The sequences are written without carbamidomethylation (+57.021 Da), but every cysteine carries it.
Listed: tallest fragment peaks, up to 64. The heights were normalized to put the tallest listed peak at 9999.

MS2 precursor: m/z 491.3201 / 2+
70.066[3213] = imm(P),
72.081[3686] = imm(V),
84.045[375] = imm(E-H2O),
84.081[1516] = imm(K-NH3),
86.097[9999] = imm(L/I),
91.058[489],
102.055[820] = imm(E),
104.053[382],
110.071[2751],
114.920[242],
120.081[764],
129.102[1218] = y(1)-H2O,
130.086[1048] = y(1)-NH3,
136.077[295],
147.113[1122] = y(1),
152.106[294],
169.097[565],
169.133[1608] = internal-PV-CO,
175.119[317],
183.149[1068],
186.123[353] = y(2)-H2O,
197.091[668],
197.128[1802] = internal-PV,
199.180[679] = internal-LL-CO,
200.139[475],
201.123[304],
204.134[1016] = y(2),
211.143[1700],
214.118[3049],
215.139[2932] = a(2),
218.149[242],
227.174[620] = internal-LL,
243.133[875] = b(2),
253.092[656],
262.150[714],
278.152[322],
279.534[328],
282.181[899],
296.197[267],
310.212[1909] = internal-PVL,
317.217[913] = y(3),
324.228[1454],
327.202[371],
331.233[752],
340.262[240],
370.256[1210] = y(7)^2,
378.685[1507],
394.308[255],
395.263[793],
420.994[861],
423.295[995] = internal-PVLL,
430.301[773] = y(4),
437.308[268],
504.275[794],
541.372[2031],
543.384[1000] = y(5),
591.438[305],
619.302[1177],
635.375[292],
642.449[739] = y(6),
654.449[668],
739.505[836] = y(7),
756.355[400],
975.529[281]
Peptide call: LEPVLLLGK
Posterior probability: 99%
Mods: none | Molecular formula: C47H84N10O12 | Calculated mass: 980.6270 Da | Mass error: -1.4 ppm | Intensity explained: 59% | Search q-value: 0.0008 | Order not shown by the fragments: L1-E2

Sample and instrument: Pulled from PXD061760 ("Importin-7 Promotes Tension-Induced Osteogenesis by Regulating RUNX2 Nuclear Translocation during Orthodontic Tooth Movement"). Organism: Rattus norvegicus. Sample details: material: bone marrow mesenchymal stem cells (lysate); pull-down: IgG control; extract: immunoprecipitate. Peptides were produced with trypsin as the protease. Instrument | Q Exactive. Note that fragments of known charge are reported as if singly charged.